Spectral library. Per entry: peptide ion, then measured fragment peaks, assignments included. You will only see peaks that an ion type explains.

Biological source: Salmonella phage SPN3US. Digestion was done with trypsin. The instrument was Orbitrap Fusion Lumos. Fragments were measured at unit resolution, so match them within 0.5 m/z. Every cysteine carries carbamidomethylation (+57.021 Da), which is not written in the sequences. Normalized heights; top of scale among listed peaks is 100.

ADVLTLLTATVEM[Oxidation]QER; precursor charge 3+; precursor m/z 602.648
159.1/20 a2|175.2/22 y1|187.2/60 b2|258.2/17 a3
286.2/48 b3|371.3/17 a4|399.3/17 b4|482.3/25 b5-H2O
500.3/19 b5|579.3/30 y4|588.4/18 y10-H2O++|595.4/21 b6-H2O
613.4/19 b6|708.3/100 y5|709.3/29 y5 isotope|807.4/36 y6
908.5/36 y7|979.5/26 y8|1080.5/21 y9
Reliability: confident

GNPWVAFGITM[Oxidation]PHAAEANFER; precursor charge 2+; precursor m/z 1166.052
110.1/70 immonium H|175.2/83 y1|241.2/33 a3|252.2/33 b3-NH3
269.2/34 b3|427.2/100 a4|438.2/90 b4-NH3|526.2/35 a5
537.3/98 b5-NH3|554.2/72 b5|565.3/41 y4|597.4/40 a6
625.3/62 b6|780.5/37 y14++|836.4/79 y7|907.3/51 y8
1141.6/89 y10
Reliability: confident